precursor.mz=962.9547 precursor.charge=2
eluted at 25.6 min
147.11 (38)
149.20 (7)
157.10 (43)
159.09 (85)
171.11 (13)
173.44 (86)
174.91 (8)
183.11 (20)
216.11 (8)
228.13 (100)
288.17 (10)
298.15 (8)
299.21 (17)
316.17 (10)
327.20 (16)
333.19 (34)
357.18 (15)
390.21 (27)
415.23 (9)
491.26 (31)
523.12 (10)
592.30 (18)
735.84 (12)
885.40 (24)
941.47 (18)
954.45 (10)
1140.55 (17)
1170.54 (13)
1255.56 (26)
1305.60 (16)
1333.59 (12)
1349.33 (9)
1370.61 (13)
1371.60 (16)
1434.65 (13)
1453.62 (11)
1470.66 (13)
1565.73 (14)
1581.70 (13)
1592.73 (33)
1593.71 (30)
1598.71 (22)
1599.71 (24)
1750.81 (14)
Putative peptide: GVAVEVDDRDNYTTGWK, 0.99
PTMs: none
Molecular formula: C83H125N23O30
Error: -0.7 ppm
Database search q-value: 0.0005
Protein: Proline--tRNA ligase 2 (proS2, Q18CD7)
Position in protein: 322-338
Taxon: Clostridioides difficile
Matched peaks: b3 at 228.13, immonium W at 159.09, b2 at 157.10, y1 at 147.11, y2 at 333.19, b15 at 1592.73, y4 at 491.26, y3 at 390.21, y10 at 1255.56, y13 isotope at 1599.71, y13 at 1598.71, y5 at 592.30, b9 at 941.47, a4 at 299.21, y9 at 1140.55, b4 at 327.20, y15-H2O at 1750.81, b11 at 1170.54, y13-NH3 at 1581.70, b13 at 1434.65, internal VA at 171.11, y11 at 1370.61, b12 at 1333.59, y2-NH3 at 316.17, precursor-NH3(2+) at 954.45

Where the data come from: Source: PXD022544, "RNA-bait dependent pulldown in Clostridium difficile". The origin of the sample is Clostridioides difficile 630. Recorded for this sample: strain: 630; material: cell lysate; extract: RNA-bait pull-down eluate (streptavidin beads). Proteolytic enzyme: trypsin. Fragment spectra were generated by HCD and measured on Orbitrap Fusion.